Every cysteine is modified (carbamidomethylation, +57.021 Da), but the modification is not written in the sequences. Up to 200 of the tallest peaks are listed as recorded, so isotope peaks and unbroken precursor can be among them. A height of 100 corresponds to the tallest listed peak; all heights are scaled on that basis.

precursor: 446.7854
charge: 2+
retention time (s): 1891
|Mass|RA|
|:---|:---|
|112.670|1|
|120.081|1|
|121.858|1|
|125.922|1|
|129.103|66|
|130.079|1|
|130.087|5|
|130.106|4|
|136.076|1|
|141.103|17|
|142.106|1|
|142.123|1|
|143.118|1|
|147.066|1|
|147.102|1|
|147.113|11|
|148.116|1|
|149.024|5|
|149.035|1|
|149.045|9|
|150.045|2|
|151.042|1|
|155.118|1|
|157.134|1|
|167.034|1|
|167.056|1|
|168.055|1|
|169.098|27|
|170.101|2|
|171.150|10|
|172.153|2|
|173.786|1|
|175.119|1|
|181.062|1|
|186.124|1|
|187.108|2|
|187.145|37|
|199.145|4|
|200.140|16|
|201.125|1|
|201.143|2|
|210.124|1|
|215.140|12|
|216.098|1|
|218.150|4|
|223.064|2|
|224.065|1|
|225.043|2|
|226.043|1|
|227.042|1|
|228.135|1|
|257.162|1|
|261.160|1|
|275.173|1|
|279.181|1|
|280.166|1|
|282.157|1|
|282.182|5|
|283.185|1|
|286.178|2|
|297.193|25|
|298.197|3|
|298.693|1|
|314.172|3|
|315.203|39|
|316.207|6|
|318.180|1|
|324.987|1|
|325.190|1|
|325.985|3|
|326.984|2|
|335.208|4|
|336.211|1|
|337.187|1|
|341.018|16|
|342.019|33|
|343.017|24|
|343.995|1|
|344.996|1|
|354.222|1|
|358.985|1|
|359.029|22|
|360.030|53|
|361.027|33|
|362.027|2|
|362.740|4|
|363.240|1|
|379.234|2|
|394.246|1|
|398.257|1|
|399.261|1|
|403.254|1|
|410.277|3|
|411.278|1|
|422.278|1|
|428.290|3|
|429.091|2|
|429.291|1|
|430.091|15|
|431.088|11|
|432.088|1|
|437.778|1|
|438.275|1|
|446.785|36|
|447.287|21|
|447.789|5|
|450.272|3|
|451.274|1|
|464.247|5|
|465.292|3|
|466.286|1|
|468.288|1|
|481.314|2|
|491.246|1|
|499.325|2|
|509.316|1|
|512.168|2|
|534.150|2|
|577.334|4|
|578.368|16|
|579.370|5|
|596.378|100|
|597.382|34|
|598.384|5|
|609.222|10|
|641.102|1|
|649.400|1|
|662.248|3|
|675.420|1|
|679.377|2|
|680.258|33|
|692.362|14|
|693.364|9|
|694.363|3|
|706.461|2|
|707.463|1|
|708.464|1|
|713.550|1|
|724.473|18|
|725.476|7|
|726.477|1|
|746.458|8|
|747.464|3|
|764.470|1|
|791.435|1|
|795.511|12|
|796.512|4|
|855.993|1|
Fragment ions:
129.10: y1-H2O+
130.09: y1-NH3+
130.11: y1-H2O+ 13C
141.10: a2+
142.11: a2+ 13C
147.11: y1+
148.12: y1+ 13C
169.10: b2+
170.10: b2+ 13C
200.14: y2-H2O+
201.13: y2-NH3+
201.14: y2-H2O+ 13C
218.15: y2+
279.18: b3-H2O+
280.17: b3-NH3+
282.18: internal-PAL
283.19: internal-PAL 13C
297.19: b3+
298.20: b3+ 13C
298.69: y6++
315.20: y3+
316.21: y3+ 13C
362.74: y7++
363.24: y7++ 13C
379.23: internal-PALP
394.25: b4+
398.26: y8++
410.28: y4-H2O+
411.28: y4-H2O+ 13C
428.29: y4+
429.29: y4+ 13C
437.78: prec-H2O++
438.28: prec-NH3++
446.79: prec++
447.29: prec++ 13C
447.79: prec++ 13C2
450.27: internal-PALPA
451.27: internal-PALPA 13C
499.33: y5+
578.37: b6+
579.37: b6+ 13C
596.38: y6+
597.38: y6+ 13C
598.38: y6+ 13C2
675.42: b7+
724.47: y7+
725.48: y7+ 13C
726.48: y7+ 13C2
746.46: b8+
747.46: b8+ 13C
795.51: y8+
796.51: y8+ 13C
Candidate: PAKPALPAK
Match confidence: firm, 99%
Elemental formula: C42H73N11O10
Theoretical neutral mass: 891.5542 Da
Mass error: +2.3 ppm
Precursor neutral mass: 891.556 Da
Stretches of unproven order: none

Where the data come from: Sample origin: Homo sapiens. Fragmentation by HCD.